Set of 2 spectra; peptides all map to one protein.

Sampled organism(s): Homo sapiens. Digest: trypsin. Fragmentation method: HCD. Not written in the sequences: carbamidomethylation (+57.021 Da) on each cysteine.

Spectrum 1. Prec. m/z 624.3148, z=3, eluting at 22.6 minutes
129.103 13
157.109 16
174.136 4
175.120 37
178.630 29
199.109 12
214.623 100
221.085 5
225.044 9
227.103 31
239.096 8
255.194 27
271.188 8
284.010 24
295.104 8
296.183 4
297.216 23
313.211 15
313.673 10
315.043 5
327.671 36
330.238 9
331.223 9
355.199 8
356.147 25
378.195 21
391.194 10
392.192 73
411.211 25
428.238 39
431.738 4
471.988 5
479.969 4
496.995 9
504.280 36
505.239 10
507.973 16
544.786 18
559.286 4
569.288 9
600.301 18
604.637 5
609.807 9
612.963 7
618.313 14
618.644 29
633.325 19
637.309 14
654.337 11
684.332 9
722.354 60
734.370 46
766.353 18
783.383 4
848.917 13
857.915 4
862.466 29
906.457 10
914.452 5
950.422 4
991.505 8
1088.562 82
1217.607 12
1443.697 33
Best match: RRDPEEPEKTELSER
Confidence in the match: secure, 99%
Explained peaks: 214.623 -> b3++; 1088.562 -> y9+; 392.192 -> b6++; 722.354 -> y12++; 734.370 -> y6+; 428.238 -> b3+; 175.120 -> y1+; 327.671 -> b5++; 504.280 -> y4+; 1443.697 -> y12+; 227.103 -> PE internal; 862.466 -> y7+; 618.644 -> prec-NH3+++; 356.147 -> PEE internal; 411.211 -> b3-NH3+; 633.325 -> y5+; 766.353 -> b6-NH3+; 600.301 -> y10-H2O++; 544.786 -> y9++; 157.109 -> b2++; 313.211 -> b2+; 637.309 -> b5-NH3+; 618.313 -> prec-H2O+++; 848.917 -> b14++; 199.109 -> PE-CO internal; 1217.607 -> y10+; 654.337 -> b5+; 505.239 -> b8++; 391.194 -> y3+; 684.332 -> b11++; 569.288 -> b9++; 355.199 -> PEK internal; 991.505 -> y8+; 857.915 -> y14++; 431.738 -> y7++; 296.183 -> b2-NH3+; 783.383 -> b6+

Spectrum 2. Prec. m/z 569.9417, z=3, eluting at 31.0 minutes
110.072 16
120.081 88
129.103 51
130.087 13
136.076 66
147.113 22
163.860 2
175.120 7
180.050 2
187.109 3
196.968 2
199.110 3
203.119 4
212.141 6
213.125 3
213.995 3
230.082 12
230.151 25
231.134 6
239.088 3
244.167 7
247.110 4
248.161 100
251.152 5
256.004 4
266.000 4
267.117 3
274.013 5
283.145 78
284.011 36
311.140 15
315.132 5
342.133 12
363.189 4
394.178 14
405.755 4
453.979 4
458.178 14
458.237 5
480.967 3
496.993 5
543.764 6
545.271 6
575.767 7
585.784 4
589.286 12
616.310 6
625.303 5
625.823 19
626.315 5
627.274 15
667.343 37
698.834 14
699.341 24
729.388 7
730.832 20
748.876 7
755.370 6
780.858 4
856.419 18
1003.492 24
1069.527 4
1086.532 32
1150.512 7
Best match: FYM(+15.99)FTKREPEDTK
Confidence in the match: secure, 99%
Explained peaks: 248.161 -> y2+; 120.081 -> Imm-F; 283.145 -> a2+; 136.076 -> Imm-Y; 129.103 -> y1-H2O+; 667.343 -> y11-CH4SO++; 1086.532 -> y9-NH3+; 230.151 -> y2-H2O+; 699.341 -> y11++; 147.113 -> y1+; 730.832 -> b11++; 625.823 -> y10++; 856.419 -> y7-H2O+; 311.140 -> b2+; 394.178 -> b3-CH4SO+; 458.178 -> b3+; 130.087 -> y1-NH3+; 342.133 -> PED internal; 589.286 -> y5+; 231.134 -> y2-NH3+; 363.189 -> y3+

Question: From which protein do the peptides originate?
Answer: Peptidylprolyl isomerase domain and WD repeat-containing protein 1 (PPWD1, Q96BP3).

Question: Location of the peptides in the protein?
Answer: RRDPEEPEKTELSER (16-30), FYMFTKREPEDTK (448-460).

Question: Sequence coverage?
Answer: 28 of 646 residues covered (4%).